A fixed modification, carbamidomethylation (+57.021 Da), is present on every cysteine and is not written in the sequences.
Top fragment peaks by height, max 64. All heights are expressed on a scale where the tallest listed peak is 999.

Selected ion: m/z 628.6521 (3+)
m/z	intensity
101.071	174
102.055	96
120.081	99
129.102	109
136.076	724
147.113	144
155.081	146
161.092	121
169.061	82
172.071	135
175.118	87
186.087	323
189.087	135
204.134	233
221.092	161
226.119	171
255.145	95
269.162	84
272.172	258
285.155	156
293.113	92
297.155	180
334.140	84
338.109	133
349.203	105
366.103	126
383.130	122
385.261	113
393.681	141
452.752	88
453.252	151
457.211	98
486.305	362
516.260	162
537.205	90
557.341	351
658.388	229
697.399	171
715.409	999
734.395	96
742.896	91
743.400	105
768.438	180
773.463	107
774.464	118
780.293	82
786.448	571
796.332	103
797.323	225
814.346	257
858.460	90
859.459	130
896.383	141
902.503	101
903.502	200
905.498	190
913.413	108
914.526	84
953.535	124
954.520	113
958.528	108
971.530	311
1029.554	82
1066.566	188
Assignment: NGNGGPGPYVGQAGTATLPR (prob. 0.99)
Modifications: none | Calculated monoisotopic mass: 1882.9286 Da | Precursor mass error: +3.1 ppm | Intensity explained: 60% | Bond coverage: 12 of 19 | Protein's organism: Homo sapiens | Observed mass: 1882.934 Da | Order not fixed by the main ion series: N1-G2, N3-G5, P6-Y9, G11-Q12
Peak assignments: imm Q = 101.071, imm Y = 136.076, GP internal = 155.081, b2 = 172.071, y1 = 175.118, GQ internal = 186.087, y2-NH3 = 255.145, y2 = 272.172, VGQ internal = 285.155, y7-H2O^2 = 349.203, b5-NH3 = 383.130, y3 = 385.261, y4 = 486.305, b7-NH3 = 537.205, y5 = 557.341, y6 = 658.388, y7-H2O = 697.399, y7 = 715.409, y15^2 = 742.896, y15^2 13C = 743.400, y8-H2O = 768.438, y8 = 786.448, b9-H2O = 796.332, b9-NH3 = 797.323, b9 = 814.346, b10-NH3 = 896.383, b10 = 913.413, y10 = 971.530

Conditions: Sample source (organism): Homo sapiens. Digest: trypsin. Fragment ions were generated by HCD.